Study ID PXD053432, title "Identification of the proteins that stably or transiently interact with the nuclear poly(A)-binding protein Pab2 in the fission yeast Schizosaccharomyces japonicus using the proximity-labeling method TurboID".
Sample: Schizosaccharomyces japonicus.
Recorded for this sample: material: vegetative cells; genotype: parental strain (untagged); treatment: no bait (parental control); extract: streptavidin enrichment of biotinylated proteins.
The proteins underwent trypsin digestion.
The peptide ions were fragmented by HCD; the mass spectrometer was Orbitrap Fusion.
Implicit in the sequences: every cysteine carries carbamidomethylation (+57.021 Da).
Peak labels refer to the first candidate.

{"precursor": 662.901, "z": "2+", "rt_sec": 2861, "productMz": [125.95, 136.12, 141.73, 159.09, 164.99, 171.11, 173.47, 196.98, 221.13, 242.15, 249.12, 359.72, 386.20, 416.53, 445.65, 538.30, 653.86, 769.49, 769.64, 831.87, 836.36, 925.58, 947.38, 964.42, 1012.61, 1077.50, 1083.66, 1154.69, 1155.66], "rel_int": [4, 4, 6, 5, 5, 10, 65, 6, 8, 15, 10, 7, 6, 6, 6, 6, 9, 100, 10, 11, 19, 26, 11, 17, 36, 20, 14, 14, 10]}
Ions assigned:
b2	171.11
b3	242.15
b7-H2O	538.30
y7	769.49
y9	925.58
y10	1012.61
y11	1083.66
y12	1154.69
Best match: AVAASGVPSLLLAR [0.90]
Modifications: none
Elemental formula: C59H105N17O17
Calculated monoisotopic mass: 1323.7874 Da
Explained intensity: 48%
Bonds covered: 5 of 13
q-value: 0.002
Protein match: 60S ribosomal protein L2 (rpl4, T0TB34)
Location: 127-140